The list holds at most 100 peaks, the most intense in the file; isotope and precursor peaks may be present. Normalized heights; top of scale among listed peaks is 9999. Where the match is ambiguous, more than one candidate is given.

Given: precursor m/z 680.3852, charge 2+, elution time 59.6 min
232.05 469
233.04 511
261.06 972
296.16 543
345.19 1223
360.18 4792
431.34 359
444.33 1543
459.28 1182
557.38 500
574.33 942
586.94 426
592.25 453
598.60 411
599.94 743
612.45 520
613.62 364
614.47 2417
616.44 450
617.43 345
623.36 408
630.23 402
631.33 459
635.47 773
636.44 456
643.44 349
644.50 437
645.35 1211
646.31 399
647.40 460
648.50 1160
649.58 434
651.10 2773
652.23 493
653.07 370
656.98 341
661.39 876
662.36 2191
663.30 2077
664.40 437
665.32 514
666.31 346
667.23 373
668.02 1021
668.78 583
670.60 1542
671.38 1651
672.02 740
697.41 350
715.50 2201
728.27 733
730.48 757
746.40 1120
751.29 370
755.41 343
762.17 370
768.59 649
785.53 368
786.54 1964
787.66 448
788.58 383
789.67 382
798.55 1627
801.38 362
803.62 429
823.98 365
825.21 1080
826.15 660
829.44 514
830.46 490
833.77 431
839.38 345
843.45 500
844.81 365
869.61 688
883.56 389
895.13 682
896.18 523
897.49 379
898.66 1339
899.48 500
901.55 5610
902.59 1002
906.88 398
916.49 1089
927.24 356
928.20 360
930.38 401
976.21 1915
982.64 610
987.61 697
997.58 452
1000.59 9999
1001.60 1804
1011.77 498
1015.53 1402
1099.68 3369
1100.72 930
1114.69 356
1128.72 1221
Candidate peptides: {"M[Oxidation]LVVDATGLVLGR": "99%"}
Mods: oxidation on M1 | Formula: C59H106N16O18S | Calculated mass: 1358.7592 Da | Cleavages seen: 10 of 12 | Observed mass: 1358.756 Da
Marked peaks:
261.06  b2
345.19  y3
360.18  b3
431.34  a4
444.33  y4
459.28  b4
557.38  y5
574.33  b5
614.47  y6
645.35  b6
646.31  b6 isotope
671.38  parent-H2O^2
715.50  y7
746.40  b7
768.59  y8-H2O
786.54  y8
787.66  y8 isotope
883.56  y9-H2O
901.55  y9
902.59  y9 isotope
916.49  b9
982.64  y10-H2O
987.61  a10
997.58  b10-H2O
1000.59  y10
1001.60  y10 isotope
1015.53  b10
1099.68  y11
1100.72  y11 isotope
1128.72  b11

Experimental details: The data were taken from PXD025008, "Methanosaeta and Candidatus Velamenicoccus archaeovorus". Conditions of this sample: run type: fraction series; organism: Methanosaeta and Candidatus Velamenicoccus archaeovorus (enrichment culture); material: cells; medium: methanogenic medium with limonene as carbon source; fraction: gel slice 10. The sample was digested using trypsin. Which instrument and fragmentation? LTQ Orbitrap Velos and CID. MS2 resolution: low (0.5 m/z tolerance).